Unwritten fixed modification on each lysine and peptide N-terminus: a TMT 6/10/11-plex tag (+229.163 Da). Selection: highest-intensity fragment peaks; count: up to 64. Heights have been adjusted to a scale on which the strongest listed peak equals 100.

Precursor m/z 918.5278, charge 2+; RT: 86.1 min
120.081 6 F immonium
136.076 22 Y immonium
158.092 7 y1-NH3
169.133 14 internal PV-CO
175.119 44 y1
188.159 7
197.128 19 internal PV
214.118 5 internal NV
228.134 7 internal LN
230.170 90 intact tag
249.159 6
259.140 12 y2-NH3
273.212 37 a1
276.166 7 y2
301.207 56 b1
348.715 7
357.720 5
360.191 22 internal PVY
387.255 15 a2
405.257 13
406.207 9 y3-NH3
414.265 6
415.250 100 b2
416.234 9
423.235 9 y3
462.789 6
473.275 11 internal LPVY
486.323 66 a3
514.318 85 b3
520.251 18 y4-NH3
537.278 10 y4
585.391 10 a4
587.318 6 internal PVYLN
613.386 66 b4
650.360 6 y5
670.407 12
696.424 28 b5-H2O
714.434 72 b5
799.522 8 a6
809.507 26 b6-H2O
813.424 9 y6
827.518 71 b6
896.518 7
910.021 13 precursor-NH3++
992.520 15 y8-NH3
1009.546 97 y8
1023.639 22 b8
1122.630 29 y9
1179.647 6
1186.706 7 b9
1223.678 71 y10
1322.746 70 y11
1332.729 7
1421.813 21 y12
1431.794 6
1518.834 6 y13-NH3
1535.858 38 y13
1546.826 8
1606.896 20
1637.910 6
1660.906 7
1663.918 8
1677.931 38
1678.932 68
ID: ANVVTLPVYLNFTR (99%)
Mods: only the fixed ones; Mass error: -5.3 ppm; Protein match: Cytoplasmic dynein 1 heavy chain 1 (DYNC1H1, A0A9L0TRH1); Residues: 4575-4588; Order taken from the database: P7-V8

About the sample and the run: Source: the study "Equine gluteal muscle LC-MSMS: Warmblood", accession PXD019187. Sample source (organism): Equus caballus. Recorded for this sample: strain: Warmblood; material: gluteus medius muscle; mixed groups: myofibrillar myopathy and control horses in one TMT10 set; extract: RIPA buffer protein extract, tryptic peptides. Proteins were proteolysed with trypsin. Instrument | Q Exactive HF.